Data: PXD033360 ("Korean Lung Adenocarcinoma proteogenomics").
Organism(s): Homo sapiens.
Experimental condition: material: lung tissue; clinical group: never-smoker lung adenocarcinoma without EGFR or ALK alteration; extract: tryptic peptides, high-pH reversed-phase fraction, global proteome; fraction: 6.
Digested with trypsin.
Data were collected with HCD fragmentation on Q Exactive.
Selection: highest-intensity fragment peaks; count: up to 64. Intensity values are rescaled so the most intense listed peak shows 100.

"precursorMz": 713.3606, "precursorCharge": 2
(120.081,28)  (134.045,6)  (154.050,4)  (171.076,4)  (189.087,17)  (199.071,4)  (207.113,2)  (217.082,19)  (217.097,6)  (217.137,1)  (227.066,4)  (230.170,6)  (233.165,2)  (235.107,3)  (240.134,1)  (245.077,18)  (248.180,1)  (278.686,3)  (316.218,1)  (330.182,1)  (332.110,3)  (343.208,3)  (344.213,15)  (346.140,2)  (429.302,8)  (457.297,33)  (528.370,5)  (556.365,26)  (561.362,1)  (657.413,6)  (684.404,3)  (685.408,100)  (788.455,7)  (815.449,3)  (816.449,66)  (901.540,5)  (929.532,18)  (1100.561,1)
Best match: [+229.1629]-NLVEMLFSED (confidence 0.99)
Modified residues: a TMT 6/10/11-plex tag on the N-terminus
Formula: C60[13C]4H101N12[15N]O21S
Monoisotopic mass: 1424.7060 Da
Precursor error: +0.4 ppm
Share of listed intensity explained: 92%
Bond coverage: 7 of 9
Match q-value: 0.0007
Precursor neutral mass: 1424.707 Da
Peptide ends: one end was not made by the enzyme
Fragment matches:
(120.081,28)(F immonium)  (134.045,6)(y1)  (154.050,4)(?)  (171.076,4)(?)  (189.087,17)(int SE-CO)  (199.071,4)(int SE-H2O)  (207.113,2)(int FS-CO)  (217.082,19)(int SE)  (217.097,6)(int FS-H2O)  (217.137,1)(?)  (227.066,4)(?)  (230.170,6)(intact tag)  (233.165,2)(?)  (235.107,3)(int FS)  (240.134,1)(?)  (245.077,18)(y2-H2O)  (248.180,1)(?)  (278.686,3)(?)  (316.218,1)(a1)  (330.182,1)(?)  (332.110,3)(y3-H2O)  (343.208,3)(?)  (344.213,15)(b1)  (346.140,2)(?)  (429.302,8)(a2)  (457.297,33)(b2)  (528.370,5)(a3)  (556.365,26)(b3)  (561.362,1)(?)  (657.413,6)(a4)  (684.404,3)(?)  (685.408,100)(b4)  (788.455,7)(a5)  (815.449,3)(?)  (816.449,66)(b5)  (901.540,5)(a6)  (929.532,18)(b6)  (1100.561,1)(?)